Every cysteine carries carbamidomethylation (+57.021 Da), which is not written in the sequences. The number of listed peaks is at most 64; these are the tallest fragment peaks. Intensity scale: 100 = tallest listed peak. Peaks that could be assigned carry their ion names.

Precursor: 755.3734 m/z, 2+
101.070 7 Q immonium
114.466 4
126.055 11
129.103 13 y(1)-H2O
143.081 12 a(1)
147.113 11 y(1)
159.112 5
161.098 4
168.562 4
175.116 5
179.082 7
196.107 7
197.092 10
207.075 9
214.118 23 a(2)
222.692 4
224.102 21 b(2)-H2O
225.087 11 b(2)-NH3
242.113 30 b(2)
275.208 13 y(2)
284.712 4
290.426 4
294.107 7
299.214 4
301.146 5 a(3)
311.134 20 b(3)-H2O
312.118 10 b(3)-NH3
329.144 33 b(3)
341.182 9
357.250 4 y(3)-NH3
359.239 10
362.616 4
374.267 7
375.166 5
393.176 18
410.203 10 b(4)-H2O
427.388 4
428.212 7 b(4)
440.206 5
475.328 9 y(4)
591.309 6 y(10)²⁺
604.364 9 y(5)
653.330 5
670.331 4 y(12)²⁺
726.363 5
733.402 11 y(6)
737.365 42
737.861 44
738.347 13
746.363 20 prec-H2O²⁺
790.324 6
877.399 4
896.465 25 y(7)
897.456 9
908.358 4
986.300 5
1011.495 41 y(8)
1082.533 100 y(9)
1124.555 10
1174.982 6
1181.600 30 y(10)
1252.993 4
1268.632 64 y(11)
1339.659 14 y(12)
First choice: (+42.01)-QASVADYEETVKK
Certainty: 99%
PTMs: acetylation on the N-terminus; Mass error: -2.4 ppm; Neutral mass: 1508.732 Da; Order not fixed by the main ion series: T10-V11

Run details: The sample was taken from Homo sapiens. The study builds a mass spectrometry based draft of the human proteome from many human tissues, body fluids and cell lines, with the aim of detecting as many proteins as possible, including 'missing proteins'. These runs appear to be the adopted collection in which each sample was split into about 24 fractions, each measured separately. The proteins underwent trypsin digestion. Peptide fragmentation: HCD.